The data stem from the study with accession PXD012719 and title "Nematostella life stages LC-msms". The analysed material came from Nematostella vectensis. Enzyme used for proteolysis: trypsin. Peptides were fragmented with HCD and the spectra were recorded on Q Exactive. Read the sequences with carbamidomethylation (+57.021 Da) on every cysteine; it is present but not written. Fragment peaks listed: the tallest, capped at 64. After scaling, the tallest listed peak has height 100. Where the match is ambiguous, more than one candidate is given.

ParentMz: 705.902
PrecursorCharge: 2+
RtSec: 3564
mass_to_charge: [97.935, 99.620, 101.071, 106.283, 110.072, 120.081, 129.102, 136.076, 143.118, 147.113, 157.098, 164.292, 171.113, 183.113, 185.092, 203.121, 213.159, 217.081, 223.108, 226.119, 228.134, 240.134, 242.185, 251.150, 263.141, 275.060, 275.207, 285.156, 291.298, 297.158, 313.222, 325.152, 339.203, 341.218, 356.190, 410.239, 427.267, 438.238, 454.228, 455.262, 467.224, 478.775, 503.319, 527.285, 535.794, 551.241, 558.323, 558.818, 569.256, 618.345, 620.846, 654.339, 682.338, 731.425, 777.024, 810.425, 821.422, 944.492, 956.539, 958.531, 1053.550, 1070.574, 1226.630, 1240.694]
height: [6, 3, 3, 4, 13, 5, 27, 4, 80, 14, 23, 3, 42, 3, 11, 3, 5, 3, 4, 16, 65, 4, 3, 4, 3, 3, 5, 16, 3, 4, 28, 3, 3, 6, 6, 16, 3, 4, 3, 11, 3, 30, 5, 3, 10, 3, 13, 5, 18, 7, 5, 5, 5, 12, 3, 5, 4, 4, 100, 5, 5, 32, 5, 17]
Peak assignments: Imm-Q = 101.071; y1-H2O = 129.102; a2 = 143.118; y1 = 147.113; internal VG = 157.098; b2 = 171.113; internal PQ = 226.119; b3 = 228.134; internal IK = 242.185; y2 = 275.207; internal GLN = 285.156; a4 = 313.222; internal PQI = 339.203; b4 = 341.218; a5 = 427.267; b5-NH3 = 438.238; internal PQID = 454.228; b5 = 455.262; y8^2 = 478.775; y4 = 503.319; y9-NH3^2 = 527.285; y9^2 = 535.794; internal PQIDD = 569.256; y5 = 618.345; y11^2 = 620.846; internal PQIDDI = 682.338; y6 = 731.425; y8 = 956.539; y9-NH3 = 1053.550; y9 = 1070.574; y11 = 1240.694
Hits:
* AVGLNPQIDDIKK: 0.99
PTMs: none | Molecular formula: C62H107N17O20 | Calculated monoisotopic mass: 1409.7878 Da | Matched intensity: 78% | Organism: Nematostella vectensis | Order taken from the database: A1-V2, P6-Q7, D10-I11